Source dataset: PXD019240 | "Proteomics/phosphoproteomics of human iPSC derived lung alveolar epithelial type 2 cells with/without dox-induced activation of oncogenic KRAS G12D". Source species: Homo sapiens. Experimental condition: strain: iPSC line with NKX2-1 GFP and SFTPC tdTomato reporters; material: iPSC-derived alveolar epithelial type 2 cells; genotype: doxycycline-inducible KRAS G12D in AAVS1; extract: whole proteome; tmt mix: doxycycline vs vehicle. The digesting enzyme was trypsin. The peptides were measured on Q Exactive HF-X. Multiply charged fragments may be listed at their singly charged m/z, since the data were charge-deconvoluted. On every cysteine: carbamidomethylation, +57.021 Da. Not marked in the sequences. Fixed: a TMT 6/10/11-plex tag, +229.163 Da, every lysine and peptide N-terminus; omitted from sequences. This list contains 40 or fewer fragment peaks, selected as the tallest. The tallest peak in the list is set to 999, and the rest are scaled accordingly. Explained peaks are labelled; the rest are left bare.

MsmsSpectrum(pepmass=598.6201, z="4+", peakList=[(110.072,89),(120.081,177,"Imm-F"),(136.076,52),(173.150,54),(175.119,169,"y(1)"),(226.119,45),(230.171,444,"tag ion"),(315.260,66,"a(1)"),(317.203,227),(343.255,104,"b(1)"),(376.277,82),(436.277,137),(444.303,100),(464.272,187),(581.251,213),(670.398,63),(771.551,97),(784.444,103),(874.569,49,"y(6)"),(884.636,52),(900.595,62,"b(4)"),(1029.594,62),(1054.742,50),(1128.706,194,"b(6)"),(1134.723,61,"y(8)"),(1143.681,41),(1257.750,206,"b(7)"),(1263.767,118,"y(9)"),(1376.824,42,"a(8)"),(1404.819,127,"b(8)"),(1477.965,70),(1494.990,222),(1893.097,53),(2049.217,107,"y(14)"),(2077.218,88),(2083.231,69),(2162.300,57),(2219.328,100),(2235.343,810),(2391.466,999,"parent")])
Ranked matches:
* IAEKIDEFLATGKLR - 0.99
Mods: only the fixed ones
Calculated mass: 2390.4506 Da
Matched intensity: 48%
Source protein: DNA polymerase beta (POLB, P06746)
Organism: Homo sapiens
Neutral mass: 2390.451 Da
Residues whose order the peaks leave open: A2-K4, I5-D6, A10-L14